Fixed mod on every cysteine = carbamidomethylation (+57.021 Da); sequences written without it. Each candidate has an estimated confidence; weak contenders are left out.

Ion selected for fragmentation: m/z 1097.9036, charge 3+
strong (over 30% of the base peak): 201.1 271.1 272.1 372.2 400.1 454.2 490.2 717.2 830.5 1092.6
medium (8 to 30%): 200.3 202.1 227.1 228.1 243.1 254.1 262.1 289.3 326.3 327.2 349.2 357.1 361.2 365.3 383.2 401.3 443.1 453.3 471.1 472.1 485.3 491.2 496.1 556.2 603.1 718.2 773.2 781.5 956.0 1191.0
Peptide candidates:
  TVAQAEALEEILEEYGKPIDYVINIEVDK (good, 90%)
Modified residues: none | Intensity explained: 49% | Bonds covered: 10 of 28 | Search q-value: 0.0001 | Precursor neutral mass: 3290.689 Da | Residues the ladder does not order: T1-V2, E6-D20, Y21-V22, N24-I25, D28-K29
Ions assigned: 201.1 -> b2, 272.1 -> b3, 400.1 -> b4, 490.2 -> y4, 830.5 -> y7, 1092.6 -> y9, 717.2 -> y6, 454.2 -> b5-NH3, 372.2 -> a4, 471.1 -> b5, 262.1 -> y2, 361.2 -> y3, 254.1 -> b3-H2O, 718.2 -> y6 isotope

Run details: The sample was prepared from Bacillus subtilis subsp. subtilis NCIB 3610 = ATCC 6051 = DSM 10. Sample conditions: strain: NCIB 3610; material: pellicle biofilm cells; time: 32 h. The protease here was trypsin. Fragmentation type: HCD. Expect fragment mass errors of up to 0.5 m/z.